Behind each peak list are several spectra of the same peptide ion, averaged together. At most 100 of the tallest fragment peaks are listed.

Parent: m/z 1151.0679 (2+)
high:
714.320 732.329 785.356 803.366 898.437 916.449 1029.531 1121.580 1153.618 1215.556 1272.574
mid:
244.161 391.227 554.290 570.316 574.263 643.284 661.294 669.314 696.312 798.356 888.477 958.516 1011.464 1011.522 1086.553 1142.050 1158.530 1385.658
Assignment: ELTETSAALLGGFNVEDYFPK (0.99)
Mods: none
Calculated monoisotopic mass: 2300.1212 Da
Explained intensity: 83%
Bonds covered: 14 of 20
Protein match: 3-hydroxyindolin-2-one monooxygenase (CYP71C1, Q43250)
Fragment assignments: 244.161 = y_2, 391.227 = y_3, 554.290 = y_4, 669.314 = y_5, 798.356 = y_6, 1011.464 = y_8, 1158.530 = y_9, 1215.556 = y_10, 1272.574 = y_11, 1385.658 = y_12, 574.263 = b_5, 661.294 = b_6, 732.329 = b_7, 803.366 = b_8, 916.449 = b_9, 1029.531 = b_10, 1086.553 = b_11, 643.284 = b_6-H2O, 714.320 = b_7-H2O, 785.356 = b_8-H2O, 898.437 = b_9-H2O, 1011.522 = b_10-H2O, 1142.050 = parent-H2O++

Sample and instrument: The sample analysed here came from Zea mays. Fragmentation | CID.